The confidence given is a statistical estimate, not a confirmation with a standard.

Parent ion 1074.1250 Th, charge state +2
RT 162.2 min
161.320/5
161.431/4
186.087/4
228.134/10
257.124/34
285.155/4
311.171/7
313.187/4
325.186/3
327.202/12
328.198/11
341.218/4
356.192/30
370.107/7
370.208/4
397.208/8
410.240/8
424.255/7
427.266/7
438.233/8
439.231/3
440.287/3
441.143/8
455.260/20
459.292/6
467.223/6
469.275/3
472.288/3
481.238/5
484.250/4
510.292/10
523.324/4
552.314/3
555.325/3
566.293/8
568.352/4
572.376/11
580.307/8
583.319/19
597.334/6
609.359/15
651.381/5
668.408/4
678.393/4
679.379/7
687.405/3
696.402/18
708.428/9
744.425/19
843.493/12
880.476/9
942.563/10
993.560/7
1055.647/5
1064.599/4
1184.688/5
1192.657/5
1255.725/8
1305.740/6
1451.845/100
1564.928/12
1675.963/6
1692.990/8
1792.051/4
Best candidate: AGQVVQIPVAEIVVGDIAQIK
Reliability: secure
Mods: none; Elemental formula: C97H167N25O29; Calculated mass: 2146.2362 Da; Bond coverage: 14 of 20; Observed mass: 2146.235 Da; Stretches of unproven order: A1-Q3, P8-V9, A18-K21
Fragment matches: internal GQ = 186.087, internal QV = 228.134, b3 = 257.124, internal GQV = 285.155, internal IAQ = 313.187, internal QVV = 327.202, a4 = 328.198, internal VQI = 341.218, b4 = 356.192, internal PVAE = 397.208, a5 = 427.266, b5-NH3 = 438.233, internal VVQI = 440.287, b5 = 455.260, y4 = 459.292, internal PVAEI = 510.292, a6 = 555.325, b6-NH3 = 566.293, y5 = 572.376, b6 = 583.319, internal PVAEIV = 609.359, a7 = 668.408, b7-H2O = 678.393, b7-NH3 = 679.379, y6 = 687.405, b7 = 696.402, y7 = 744.425, y8 = 843.493, y9 = 942.563, y10 = 1055.647, y11 = 1184.688, y12 = 1255.725, y14 = 1451.845, y15 = 1564.928, y16-NH3 = 1675.963, y16 = 1692.990, y17 = 1792.051

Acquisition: Sampled organism(s): Mus musculus. Experimental condition: genotype: wild type. Protease for the digest: trypsin. The instrument in this experiment was Q Exactive Plus; ions were fragmented by HCD.